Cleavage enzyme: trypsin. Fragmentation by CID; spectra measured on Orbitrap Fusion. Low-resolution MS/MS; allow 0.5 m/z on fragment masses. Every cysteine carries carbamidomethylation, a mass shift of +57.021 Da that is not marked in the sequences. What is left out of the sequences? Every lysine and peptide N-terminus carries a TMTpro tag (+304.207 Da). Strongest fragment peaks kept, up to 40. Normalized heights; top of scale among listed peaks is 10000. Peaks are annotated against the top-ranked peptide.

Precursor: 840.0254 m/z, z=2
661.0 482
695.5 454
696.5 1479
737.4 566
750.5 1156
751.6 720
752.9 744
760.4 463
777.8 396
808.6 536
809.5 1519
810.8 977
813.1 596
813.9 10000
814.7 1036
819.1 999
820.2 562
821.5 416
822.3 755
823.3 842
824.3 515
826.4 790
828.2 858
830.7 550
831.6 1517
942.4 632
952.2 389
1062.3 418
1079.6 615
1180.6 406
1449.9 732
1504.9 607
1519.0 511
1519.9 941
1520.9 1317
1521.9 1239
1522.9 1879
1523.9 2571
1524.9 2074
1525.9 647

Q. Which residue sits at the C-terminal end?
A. Residue: arginine (R).

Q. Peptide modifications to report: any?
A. None to report.

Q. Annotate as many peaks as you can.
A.
y8: 942.4
b1 +K: 737.4
b4 +VNE: 1079.6
b7^2 +QLA: 696.5
b8 +L: 1504.9
y7-NH3: 826.4
a2: 808.6

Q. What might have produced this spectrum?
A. KVNEQLALR - 0.98